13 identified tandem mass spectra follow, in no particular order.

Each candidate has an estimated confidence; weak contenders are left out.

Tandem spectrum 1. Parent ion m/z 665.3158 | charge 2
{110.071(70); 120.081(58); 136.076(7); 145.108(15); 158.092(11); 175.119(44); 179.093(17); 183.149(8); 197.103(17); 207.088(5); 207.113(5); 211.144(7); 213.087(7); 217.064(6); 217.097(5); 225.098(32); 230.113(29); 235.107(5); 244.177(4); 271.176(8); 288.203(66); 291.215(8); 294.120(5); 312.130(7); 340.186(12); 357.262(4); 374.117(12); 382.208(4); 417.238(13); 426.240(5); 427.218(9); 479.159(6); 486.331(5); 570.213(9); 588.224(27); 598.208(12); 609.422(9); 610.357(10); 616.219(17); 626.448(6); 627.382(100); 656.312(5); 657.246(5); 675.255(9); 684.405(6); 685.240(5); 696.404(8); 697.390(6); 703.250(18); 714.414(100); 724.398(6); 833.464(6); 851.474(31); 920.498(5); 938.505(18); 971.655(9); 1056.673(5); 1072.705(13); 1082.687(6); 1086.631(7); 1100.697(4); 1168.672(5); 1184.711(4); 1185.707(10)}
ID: [iTRAQ4plex]-YFDDPMELR [probable]
Mods: an iTRAQ 4-plex tag on the N-terminus; Precursor error: -1.7 ppm; Bonds covered: 3 of 8; Protein: ADP-ribosylation factor GTPase-activating protein 3 (Arfgap3, Q9D8S3); Neutral mass: 1328.617 Da
Ions assigned: y2 = 288.203 | F immonium = 120.081 | y1 = 175.119 | whole tag = 145.108 | y3 = 417.238 | y1-NH3 = 158.092 | y2-NH3 = 271.176 | Y immonium = 136.076 | precursor-H2O 2+ = 656.312

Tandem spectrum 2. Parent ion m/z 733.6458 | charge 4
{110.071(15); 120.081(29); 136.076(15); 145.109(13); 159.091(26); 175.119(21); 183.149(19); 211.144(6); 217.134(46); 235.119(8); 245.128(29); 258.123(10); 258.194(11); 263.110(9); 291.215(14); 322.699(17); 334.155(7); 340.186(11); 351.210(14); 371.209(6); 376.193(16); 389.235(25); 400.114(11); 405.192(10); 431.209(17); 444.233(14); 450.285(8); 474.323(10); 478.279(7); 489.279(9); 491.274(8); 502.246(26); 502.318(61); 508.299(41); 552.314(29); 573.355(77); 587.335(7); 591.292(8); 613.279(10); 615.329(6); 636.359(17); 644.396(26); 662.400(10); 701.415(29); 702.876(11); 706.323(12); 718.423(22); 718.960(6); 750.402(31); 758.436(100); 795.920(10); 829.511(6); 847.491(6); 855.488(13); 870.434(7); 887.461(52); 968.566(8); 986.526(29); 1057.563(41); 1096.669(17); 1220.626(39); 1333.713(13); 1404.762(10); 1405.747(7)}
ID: [iTRAQ4plex]-LMLAAGGPLEPFWALYAVHNQPHVR [secure]
Mods: an iTRAQ 4-plex tag on the N-terminus; Precursor error: +1.4 ppm; Bonds covered: 20 of 24; Protein: Sulfite oxidase, mitochondrial (Suox, Q8R086); Neutral mass: 2930.554 Da
Ions assigned: b7 = 758.436 | b4 = 573.355 | b3 = 502.318 | y7 = 887.461 | int PF-CO = 217.134 | y9 = 1057.563 | y4 = 508.299 | y10 = 1220.626 | y6 = 750.402 | b6 = 701.415 | int PF = 245.128 | y8 = 986.526 | F immonium = 120.081 | W immonium = 159.091 | b5 = 644.396 | int PFWA = 502.246 | b2 = 389.235 | y1 = 175.119 | int PL-CO = 183.149 | int PFW = 431.209 | y5 = 636.359 | H immonium = 110.071 | Y immonium = 136.076 | y7 2+ = 444.233 | y11 = 1333.713 | whole tag = 145.109 | b8 = 855.488 | y12 2+ = 702.876 | b1 = 258.194 | int PLE = 340.186 | y13 2+ = 795.920 | y12 = 1404.762 | int WA = 258.123 | a3 = 474.323 | int FWA = 405.192 | y4-NH3 = 491.274 | int PH = 235.119 | b9 = 968.566 | int FW = 334.155 | y7-NH3 = 870.434 | int PFWAL = 615.329 | int PL = 211.144 | int WAL = 371.209

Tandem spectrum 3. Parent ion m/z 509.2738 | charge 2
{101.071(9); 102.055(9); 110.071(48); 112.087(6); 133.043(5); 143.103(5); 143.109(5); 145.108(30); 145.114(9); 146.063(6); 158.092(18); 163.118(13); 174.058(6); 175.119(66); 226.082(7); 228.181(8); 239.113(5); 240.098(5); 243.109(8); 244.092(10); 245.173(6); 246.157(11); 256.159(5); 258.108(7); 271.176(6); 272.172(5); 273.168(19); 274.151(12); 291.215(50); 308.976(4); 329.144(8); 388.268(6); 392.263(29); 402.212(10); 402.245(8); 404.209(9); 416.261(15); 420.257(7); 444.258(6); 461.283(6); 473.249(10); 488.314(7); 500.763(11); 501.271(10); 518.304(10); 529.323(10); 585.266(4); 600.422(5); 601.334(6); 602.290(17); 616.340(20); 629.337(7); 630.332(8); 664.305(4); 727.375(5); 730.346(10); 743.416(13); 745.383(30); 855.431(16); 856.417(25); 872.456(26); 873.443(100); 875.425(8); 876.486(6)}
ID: [iTRAQ4plex]-QEAEQLR [secure]
Mods: an iTRAQ 4-plex tag on the N-terminus; Precursor error: -4.1 ppm; Bonds covered: 6 of 6; Neutral mass: 1016.533 Da
Ions assigned: y1 = 175.119 | whole tag = 145.108 | y6 = 745.383 | y5 = 616.340 | b1 = 273.168 | y1-NH3 = 158.092 | b4 = 602.290 | y3 = 416.261 | precursor-NH3 2+ = 500.763 | b2 = 402.212 | b5 = 730.346 | b3 = 473.249 | Q immonium = 101.071 | E immonium = 102.055 | int AEQ = 329.144 | y2-NH3 = 271.176 | a1 = 245.173 | R-NH3 immonium = 112.087 | y6-H2O = 727.375 | b4-NH3 = 585.266

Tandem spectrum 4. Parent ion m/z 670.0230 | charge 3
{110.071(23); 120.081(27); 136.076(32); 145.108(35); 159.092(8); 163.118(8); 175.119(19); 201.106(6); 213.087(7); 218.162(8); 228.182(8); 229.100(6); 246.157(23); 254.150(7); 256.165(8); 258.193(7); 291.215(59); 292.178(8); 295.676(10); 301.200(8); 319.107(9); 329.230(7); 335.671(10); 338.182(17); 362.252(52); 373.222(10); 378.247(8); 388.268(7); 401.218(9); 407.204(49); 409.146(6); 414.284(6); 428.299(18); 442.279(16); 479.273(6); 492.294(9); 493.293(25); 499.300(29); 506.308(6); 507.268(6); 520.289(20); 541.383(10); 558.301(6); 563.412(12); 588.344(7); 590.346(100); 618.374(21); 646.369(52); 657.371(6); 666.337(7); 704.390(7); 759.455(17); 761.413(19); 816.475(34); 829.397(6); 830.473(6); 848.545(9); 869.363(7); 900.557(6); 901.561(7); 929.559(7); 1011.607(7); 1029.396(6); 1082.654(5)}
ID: [iTRAQ4plex]-TPVGFIGLGNM[Oxidation]GNPMAK[iTRAQ4plex] [secure]
Mods: an iTRAQ 4-plex tag on the N-terminus, oxidation on M11 and an iTRAQ 4-plex tag on K17; Precursor error: -2.7 ppm; Bonds covered: 13 of 16; Protein: 3-hydroxyisobutyrate dehydrogenase, mitochondrial (Hibadh, Q99L13); Neutral mass: 2007.047 Da
Ions assigned: y4 = 590.346 | y1 = 291.215 | y2 = 362.252 | b5 = 646.369 | whole tag = 145.108 | b7 = 816.475 | b4 = 499.300 | F immonium = 120.081 | y3 = 493.293 | b1 = 246.157 | a5 = 618.374 | y6 = 761.413 | b6 = 759.455 | b3 = 442.279 | y4 2+ = 295.676 | int GNM[Oxidation] = 319.107 | int PVGF = 401.218 | a1 = 218.162 | b8 = 929.559 | int PVG = 254.150 | a8 = 901.561 | y5 = 704.390 | int PM = 229.100 | a3 = 414.284 | int PM-CO = 201.106

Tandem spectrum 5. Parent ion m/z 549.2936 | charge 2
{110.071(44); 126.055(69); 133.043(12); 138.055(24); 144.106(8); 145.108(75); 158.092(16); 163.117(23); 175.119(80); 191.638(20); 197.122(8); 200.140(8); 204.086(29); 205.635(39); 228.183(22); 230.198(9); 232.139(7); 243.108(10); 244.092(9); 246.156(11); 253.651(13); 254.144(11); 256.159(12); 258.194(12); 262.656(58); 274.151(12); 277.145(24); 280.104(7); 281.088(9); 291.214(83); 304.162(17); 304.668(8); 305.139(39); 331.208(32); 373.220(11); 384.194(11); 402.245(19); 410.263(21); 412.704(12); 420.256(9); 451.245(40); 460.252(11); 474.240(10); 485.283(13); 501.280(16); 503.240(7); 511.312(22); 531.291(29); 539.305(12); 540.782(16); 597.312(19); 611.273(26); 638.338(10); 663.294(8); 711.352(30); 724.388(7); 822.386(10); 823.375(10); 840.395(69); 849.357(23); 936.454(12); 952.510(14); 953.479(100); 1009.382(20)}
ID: [iTRAQ4plex]-IENHEGVR [secure]
Mods: an iTRAQ 4-plex tag on the N-terminus; Precursor error: -1.9 ppm; Bonds covered: 7 of 7; Protein: Pyruvate kinase PKM (Pkm, P52480); Neutral mass: 1096.573 Da
Ions assigned: y1 = 175.119 | whole tag = 145.108 | y7 = 840.395 | H immonium = 110.071 | y3 = 331.208 | y6 = 711.352 | y5 = 597.312 | b3 = 501.280 | precursor-NH3 2+ = 540.782 | y1-NH3 = 158.092 | b1 = 258.194 | b6 2+ = 412.704 | y4 = 460.252 | b5 2+ = 384.194 | y7-H2O = 822.386 | b4 = 638.338 | y7-NH3 = 823.375 | a1 = 230.198

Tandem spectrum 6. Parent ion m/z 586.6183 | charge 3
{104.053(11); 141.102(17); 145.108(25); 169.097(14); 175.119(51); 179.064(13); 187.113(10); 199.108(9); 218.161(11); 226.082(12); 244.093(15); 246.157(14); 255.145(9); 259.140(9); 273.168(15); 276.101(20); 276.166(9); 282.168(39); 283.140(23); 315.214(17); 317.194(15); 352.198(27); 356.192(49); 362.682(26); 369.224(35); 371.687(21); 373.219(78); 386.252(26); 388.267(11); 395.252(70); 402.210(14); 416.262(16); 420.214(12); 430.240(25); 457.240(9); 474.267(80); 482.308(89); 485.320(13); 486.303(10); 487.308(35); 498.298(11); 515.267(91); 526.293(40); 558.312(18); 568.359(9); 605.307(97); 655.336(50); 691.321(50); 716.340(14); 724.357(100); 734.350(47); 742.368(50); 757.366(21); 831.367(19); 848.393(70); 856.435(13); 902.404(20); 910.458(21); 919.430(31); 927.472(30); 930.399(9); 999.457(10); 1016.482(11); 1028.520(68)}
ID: [iTRAQ4plex]-HLMESPANEMTPTR [secure]
Mods: an iTRAQ 4-plex tag on the N-terminus; Precursor error: -1.6 ppm; Bonds covered: 13 of 13; Protein: Cytosol aminopeptidase (Lap3, Q9CPY7); Neutral mass: 1756.833 Da
Ions assigned: b5-H2O = 724.357 | y5 = 605.307 | y4 = 474.267 | y3 = 373.219 | b2 = 395.252 | y7 = 848.393 | y1 = 175.119 | b5 = 742.368 | b4 = 655.336 | y3-NH3 = 356.192 | y6 = 734.350 | b3 = 526.293 | b1 = 282.168 | y8 = 919.430 | b5-H2O 2+ = 362.682 | whole tag = 145.108 | int PAN = 283.140 | b5 2+ = 371.687 | b7 = 910.458 | y8-NH3 = 902.404 | y7-NH3 = 831.367 | int PA-CO = 141.102 | int NE = 244.093 | y6-H2O = 716.340 | int PA = 169.097 | b6 2+ = 420.214 | int NE-H2O = 226.082 | y9 = 1016.482 | M immonium = 104.053 | a3 = 498.298 | y9-NH3 = 999.457 | y3 2+ = 187.113 | int TP = 199.108 | y2-NH3 = 259.140 | y4-NH3 = 457.240 | y2 = 276.166

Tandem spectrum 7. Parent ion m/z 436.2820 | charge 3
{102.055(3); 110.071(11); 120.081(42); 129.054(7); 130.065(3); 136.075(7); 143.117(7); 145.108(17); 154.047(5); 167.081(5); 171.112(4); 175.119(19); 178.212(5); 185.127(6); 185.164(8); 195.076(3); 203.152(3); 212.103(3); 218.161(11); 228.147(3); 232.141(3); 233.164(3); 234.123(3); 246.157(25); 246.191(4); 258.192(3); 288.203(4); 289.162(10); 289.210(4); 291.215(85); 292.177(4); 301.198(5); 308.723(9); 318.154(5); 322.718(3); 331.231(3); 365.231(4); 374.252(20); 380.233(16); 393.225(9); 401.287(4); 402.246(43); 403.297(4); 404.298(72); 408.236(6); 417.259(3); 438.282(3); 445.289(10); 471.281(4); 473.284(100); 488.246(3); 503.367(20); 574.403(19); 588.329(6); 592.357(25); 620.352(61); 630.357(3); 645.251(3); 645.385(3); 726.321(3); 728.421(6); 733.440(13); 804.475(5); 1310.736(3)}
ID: [iTRAQ4plex]-SGLAFLAVIK[iTRAQ4plex] [secure]
Mods: an iTRAQ 4-plex tag on the N-terminus and an iTRAQ 4-plex tag on K10; Precursor error: -1.7 ppm; Bonds covered: 9 of 9; Protein: Calmin (Clmn, Q8C5W0); Neutral mass: 1305.824 Da
Ions assigned: b4 = 473.284 | y1 = 291.215 | y2 = 404.298 | b5 = 620.352 | b3 = 402.246 | F immonium = 120.081 | a5 = 592.357 | a3 = 374.252 | y3 = 503.367 | y4 = 574.403 | whole tag = 145.108 | b6 = 733.440 | b2 = 289.162 | a4 = 445.289 | int GL-CO = 143.117 | int LA = 185.127 | b7 = 804.475 | int GL = 171.112 | b1 = 232.141

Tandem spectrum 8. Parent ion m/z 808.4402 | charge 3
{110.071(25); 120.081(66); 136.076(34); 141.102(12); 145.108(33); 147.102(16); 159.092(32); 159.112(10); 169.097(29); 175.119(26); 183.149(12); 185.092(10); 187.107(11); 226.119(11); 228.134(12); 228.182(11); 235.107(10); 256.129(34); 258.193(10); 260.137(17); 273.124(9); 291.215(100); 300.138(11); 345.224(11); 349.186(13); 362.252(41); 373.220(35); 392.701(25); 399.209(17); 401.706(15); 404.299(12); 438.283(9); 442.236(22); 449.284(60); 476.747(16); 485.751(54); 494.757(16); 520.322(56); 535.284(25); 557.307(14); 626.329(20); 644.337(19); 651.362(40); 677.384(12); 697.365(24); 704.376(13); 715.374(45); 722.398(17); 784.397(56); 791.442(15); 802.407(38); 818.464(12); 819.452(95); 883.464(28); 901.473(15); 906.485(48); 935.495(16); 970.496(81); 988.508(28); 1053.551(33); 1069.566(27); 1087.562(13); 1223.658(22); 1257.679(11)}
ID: [iTRAQ4plex]-DLPSSASVSVLGLFSPAMASAK[iTRAQ4plex] [secure]
Mods: an iTRAQ 4-plex tag on the N-terminus and an iTRAQ 4-plex tag on K22; Precursor error: -1.4 ppm; Bonds covered: 19 of 21; Protein: Thioredoxin domain-containing protein 16 (Txndc16, Q7TN22); Neutral mass: 2422.299 Da
Ions assigned: y1 = 291.215 | y7 = 819.452 | b9-H2O = 970.496 | F immonium = 120.081 | y3 = 449.284 | y4 = 520.322 | b7-H2O = 784.397 | y8 = 906.485 | b6 = 715.374 | y2 = 362.252 | y5 = 651.362 | b7 = 802.407 | b2 = 373.220 | int SPA = 256.129 | y9 = 1053.551 | whole tag = 145.108 | int PA = 169.097 | b8-H2O = 883.464 | b9 = 988.508 | b10-H2O = 1069.566 | b6-H2O = 697.365 | y11 = 1223.658 | b5-H2O = 626.329 | b5 = 644.337 | y6 = 722.398 | b1 = 260.137 | b8 = 901.473 | b4 = 557.307 | int PA-CO = 141.102 | int SV = 187.107 | a2 = 345.224 | b12 = 1257.679 | int PAM = 300.138 | int SV-CO = 159.112 | int PS = 185.092 | int FS = 235.107

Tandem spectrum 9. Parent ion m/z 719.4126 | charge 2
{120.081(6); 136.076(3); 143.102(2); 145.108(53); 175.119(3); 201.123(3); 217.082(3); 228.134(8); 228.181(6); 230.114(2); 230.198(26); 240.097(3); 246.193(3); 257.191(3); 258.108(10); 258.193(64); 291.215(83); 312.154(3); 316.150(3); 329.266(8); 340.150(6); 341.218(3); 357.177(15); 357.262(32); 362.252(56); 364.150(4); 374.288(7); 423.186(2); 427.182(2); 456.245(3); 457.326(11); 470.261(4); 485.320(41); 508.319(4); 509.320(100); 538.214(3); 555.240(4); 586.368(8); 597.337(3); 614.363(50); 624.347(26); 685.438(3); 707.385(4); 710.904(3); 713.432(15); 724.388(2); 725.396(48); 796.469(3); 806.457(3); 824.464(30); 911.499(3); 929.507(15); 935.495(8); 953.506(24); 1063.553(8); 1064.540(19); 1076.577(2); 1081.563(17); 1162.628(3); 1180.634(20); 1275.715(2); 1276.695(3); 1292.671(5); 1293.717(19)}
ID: [iTRAQ4plex]-LVQEVTDFAK[iTRAQ4plex] [secure]
Mods: an iTRAQ 4-plex tag on the N-terminus and an iTRAQ 4-plex tag on K10; Precursor error: -0.8 ppm; Bonds covered: 9 of 9; Protein: Albumin (Alb, P07724); Neutral mass: 1436.811 Da
Ions assigned: y3 = 509.320 | y1 = 291.215 | b1 = 258.193 | y2 = 362.252 | whole tag = 145.108 | b4 = 614.363 | y5 = 725.396 | b3 = 485.320 | b2 = 357.262 | y6 = 824.464 | y4 = 624.347 | a1 = 230.198 | y7 = 953.506 | y9 = 1180.634 | y8-NH3 = 1064.540 | y8 = 1081.563 | b5 = 713.432 | b7 = 929.507 | int VQE = 357.177 | a3 = 457.326 | int QE = 258.108 | y7-H2O = 935.495 | a4 = 586.368 | int VQ = 228.134 | y8-H2O = 1063.553 | a2 = 329.266 | F immonium = 120.081 | y5-H2O = 707.385 | int TDF = 364.150 | int VT = 201.123 | y6-H2O = 806.457 | b7-H2O = 911.499 | b4-NH3 = 597.337 | int TD = 217.082 | int QE-H2O = 240.097 | b6-H2O = 796.469 | a5 = 685.438 | y9-H2O = 1162.628 | int VTD = 316.150 | precursor-NH3 2+ = 710.904 | int VQEV = 456.245 | int QE-CO = 230.114 | b8 = 1076.577

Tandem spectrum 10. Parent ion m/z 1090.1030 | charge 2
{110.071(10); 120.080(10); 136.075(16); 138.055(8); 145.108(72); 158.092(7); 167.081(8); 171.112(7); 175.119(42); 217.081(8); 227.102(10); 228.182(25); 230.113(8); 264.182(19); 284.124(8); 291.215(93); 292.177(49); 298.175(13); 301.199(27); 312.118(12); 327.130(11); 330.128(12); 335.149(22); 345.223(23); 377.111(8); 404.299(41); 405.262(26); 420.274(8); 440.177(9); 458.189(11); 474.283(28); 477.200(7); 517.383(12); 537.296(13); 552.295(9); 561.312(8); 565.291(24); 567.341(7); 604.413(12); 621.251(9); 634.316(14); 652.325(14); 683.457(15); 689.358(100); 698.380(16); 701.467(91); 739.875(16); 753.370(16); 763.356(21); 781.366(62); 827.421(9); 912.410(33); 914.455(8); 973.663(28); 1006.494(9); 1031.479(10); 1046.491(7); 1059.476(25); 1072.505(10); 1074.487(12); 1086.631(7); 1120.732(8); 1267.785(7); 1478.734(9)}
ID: [iTRAQ4plex]-FLC[Carbamidomethyl]SEMFFK[iTRAQ4plex]PSLIK[iTRAQ4plex] [secure]
Mods: an iTRAQ 4-plex tag on the N-terminus, carbamidomethylation on C3, an iTRAQ 4-plex tag on K9 and an iTRAQ 4-plex tag on K14; Precursor error: -1.5 ppm; Bonds covered: 13 of 13; Protein: Actin-like protein 7A (Actl7a, Q9QY84); Neutral mass: 2178.191 Da
Ions assigned: y1 = 291.215 | y5 = 701.467 | whole tag = 145.108 | b5 = 781.366 | b1 = 292.177 | y2 = 404.299 | b6 = 912.410 | y6 = 973.663 | b2 = 405.262 | b7 = 1059.476 | b3 = 565.291 | b5-H2O = 763.356 | a1 = 264.182 | int MFFK[iTRAQ4plex] = 698.380 | a5 = 753.370 | b9 2+ = 739.875 | y5-H2O = 683.457 | b4 = 652.325 | b4-H2O = 634.316 | int PSL = 298.175 | a3 = 537.296 | y3 = 517.383 | y4 = 604.413 | a7 = 1031.479 | F immonium = 120.080 | b9 = 1478.734 | int FK[iTRAQ4plex] = 420.274 | int C[Carbamidomethyl]SE = 377.111 | y7 = 1120.732 | int SE = 217.081 | int FFK[iTRAQ4plex] = 567.341

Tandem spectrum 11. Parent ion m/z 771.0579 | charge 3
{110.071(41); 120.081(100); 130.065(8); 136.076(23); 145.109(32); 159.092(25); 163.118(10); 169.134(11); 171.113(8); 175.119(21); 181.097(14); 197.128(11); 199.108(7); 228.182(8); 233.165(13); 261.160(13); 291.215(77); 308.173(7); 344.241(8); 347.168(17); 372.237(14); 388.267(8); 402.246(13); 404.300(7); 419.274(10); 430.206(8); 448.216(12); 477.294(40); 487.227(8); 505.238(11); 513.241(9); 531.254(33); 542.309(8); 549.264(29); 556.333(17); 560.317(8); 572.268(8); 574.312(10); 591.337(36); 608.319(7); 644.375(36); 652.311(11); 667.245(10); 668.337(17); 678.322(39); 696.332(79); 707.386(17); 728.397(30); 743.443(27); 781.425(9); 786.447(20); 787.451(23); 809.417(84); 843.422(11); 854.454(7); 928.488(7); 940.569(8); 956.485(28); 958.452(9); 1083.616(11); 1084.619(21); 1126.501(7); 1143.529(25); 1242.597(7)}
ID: [iTRAQ4plex]-SDTTFLFLVGQDDHNWK[iTRAQ4plex] [secure]
Mods: an iTRAQ 4-plex tag on the N-terminus and an iTRAQ 4-plex tag on K17; Precursor error: -0.2 ppm; Bonds covered: 14 of 16; Neutral mass: 2310.152 Da
Ions assigned: F immonium = 120.081 | b6 = 809.417 | b5 = 696.332 | y1 = 291.215 | H immonium = 110.071 | y2 = 477.294 | b5-H2O = 678.322 | y3 = 591.337 | b4-H2O = 531.254 | whole tag = 145.109 | y4 = 728.397 | b4 = 549.264 | b7 = 956.485 | y8 = 1143.529 | W immonium = 159.092 | a5 = 668.337 | b2 = 347.168 | int FL-CO = 233.165 | int FL = 261.160 | b3 = 448.216 | y5 = 843.422 | y3-NH3 = 574.312 | y6 = 958.452 | a6 = 781.425 | b3-H2O = 430.206 | y8 2+ = 572.268 | y8-NH3 = 1126.501 | y9 = 1242.597 | a7 = 928.488

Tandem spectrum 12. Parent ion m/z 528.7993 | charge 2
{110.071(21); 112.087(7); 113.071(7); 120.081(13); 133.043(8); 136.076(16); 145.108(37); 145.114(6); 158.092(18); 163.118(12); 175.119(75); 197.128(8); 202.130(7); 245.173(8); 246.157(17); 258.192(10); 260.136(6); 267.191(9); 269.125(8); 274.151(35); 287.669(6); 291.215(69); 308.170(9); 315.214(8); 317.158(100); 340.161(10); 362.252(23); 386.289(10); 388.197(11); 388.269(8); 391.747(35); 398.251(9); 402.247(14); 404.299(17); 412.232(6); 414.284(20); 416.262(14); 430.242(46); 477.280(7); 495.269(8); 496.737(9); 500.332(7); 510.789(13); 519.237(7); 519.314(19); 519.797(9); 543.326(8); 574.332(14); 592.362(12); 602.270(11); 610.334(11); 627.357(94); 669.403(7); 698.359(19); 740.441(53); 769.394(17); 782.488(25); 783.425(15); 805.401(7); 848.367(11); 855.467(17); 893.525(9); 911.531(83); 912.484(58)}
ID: [iTRAQ4plex]-GDLPGNALR [secure]
Mods: an iTRAQ 4-plex tag on the N-terminus; Precursor error: -0.5 ppm; Bonds covered: 6 of 8; Protein: Protein O-mannosyl-transferase TMEM260 (Tmem260, Q8BMD6); Neutral mass: 1055.584 Da
Ions assigned: b2 = 317.158 | y6 = 627.357 | y1 = 175.119 | y7 = 740.441 | b3 = 430.242 | whole tag = 145.108 | b6 = 698.359 | y1-NH3 = 158.092 | b7 = 769.394 | y8 = 855.467 | a3 = 402.247 | y6-NH3 = 610.334 | int PGNA = 340.161 | precursor-H2O 2+ = 519.797 | int PGN = 269.125 | b1 = 202.130 | R-NH3 immonium = 112.087 | b3-H2O = 412.232

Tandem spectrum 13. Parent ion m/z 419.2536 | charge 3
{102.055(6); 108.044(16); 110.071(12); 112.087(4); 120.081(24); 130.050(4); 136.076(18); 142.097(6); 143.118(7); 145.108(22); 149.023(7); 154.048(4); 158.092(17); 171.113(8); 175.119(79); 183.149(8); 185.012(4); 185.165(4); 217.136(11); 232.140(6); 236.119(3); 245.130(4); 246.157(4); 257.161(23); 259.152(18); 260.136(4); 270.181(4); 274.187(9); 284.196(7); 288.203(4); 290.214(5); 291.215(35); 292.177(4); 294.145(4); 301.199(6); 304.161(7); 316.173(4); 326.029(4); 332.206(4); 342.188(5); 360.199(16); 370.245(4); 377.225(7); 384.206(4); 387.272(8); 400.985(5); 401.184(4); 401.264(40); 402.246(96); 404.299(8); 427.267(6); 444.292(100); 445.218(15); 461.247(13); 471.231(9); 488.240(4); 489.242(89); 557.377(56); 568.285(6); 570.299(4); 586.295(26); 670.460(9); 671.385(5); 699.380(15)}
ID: [iTRAQ4plex]-NTEPLIGLVR [secure]
Mods: an iTRAQ 4-plex tag on the N-terminus; Precursor error: -2.2 ppm; Bonds covered: 9 of 9; Protein: EF-hand domain-containing family member B (Efhb, Q8CDU5); Neutral mass: 1254.739 Da
Ions assigned: y4 = 444.292 | b3 = 489.242 | y1 = 175.119 | y5 = 557.377 | b4 = 586.295 | y2-NH3 = 257.161 | whole tag = 145.108 | b1 = 259.152 | y1-NH3 = 158.092 | b2 = 360.199 | b5 = 699.380 | a3 = 461.247 | y6 = 670.460 | b3-H2O = 471.231 | y2 = 274.187 | y3 = 387.272 | int IG = 171.113 | int LIG = 284.196 | int IG-CO = 143.118 | y4-NH3 = 427.267 | b4-H2O = 568.285 | E immonium = 102.055 | b2-H2O = 342.188 | a5 = 671.385 | int GLV = 270.181 | y3-NH3 = 370.245 | R-NH3 immonium = 112.087 | a2 = 332.206

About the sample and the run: The sample derives from Mus musculus. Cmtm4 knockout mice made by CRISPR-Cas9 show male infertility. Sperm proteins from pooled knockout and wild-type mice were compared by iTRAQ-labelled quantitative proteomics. Sample conditions: material: sperm; itraq mix: Cmtm4 knockout and wild type. The enzyme used for digestion was trypsin. These spectra were measured on Q Exactive.